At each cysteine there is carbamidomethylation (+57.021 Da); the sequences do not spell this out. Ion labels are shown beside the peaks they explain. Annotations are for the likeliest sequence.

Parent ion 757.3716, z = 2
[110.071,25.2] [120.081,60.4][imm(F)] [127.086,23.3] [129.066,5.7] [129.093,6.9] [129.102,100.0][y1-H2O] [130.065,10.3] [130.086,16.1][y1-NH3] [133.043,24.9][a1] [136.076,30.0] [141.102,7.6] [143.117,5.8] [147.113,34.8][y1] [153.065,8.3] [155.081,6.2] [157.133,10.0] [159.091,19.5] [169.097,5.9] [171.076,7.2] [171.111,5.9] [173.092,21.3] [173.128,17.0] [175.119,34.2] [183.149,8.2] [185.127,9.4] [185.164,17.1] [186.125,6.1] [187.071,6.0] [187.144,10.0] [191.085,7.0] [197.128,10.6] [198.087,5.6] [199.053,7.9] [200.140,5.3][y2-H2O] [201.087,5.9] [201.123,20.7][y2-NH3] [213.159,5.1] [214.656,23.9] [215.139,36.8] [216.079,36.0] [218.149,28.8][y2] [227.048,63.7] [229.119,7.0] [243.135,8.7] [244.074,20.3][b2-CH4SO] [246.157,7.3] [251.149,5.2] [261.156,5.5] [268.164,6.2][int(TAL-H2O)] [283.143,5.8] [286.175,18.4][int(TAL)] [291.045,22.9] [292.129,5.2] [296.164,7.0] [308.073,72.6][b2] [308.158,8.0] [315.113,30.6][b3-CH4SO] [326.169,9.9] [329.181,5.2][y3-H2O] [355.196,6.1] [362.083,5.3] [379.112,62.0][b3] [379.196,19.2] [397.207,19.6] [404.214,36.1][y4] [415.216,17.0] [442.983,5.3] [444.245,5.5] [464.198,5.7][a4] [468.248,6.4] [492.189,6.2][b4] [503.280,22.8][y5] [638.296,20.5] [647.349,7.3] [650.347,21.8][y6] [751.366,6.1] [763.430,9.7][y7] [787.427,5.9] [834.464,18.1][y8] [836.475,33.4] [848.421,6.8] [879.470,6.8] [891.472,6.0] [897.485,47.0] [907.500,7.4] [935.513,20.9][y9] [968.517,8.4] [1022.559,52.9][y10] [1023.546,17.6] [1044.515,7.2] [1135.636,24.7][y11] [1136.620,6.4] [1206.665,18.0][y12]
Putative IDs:
  CM[+15.9949]ALSTALFVGEAK (99%)
Modifications: oxidation on M2
Chemical formula: C65H108N16O21S2
Monoisotopic mass: 1512.7316 Da
Intensity explained: 46%
Cleavages seen: 11 of 13
Protein match: methylmalonate-semialdehyde dehydrogenase (CoA acylating) (DPMN_094828, A0A9D4L5R8)
Protein positions: 305-318
Observed mass: 1512.729 Da

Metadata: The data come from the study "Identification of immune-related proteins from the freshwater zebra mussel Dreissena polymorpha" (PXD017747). The sample derives from Dreissena polymorpha. The enzyme used for digestion was trypsin. MS instrument: Q Exactive HF.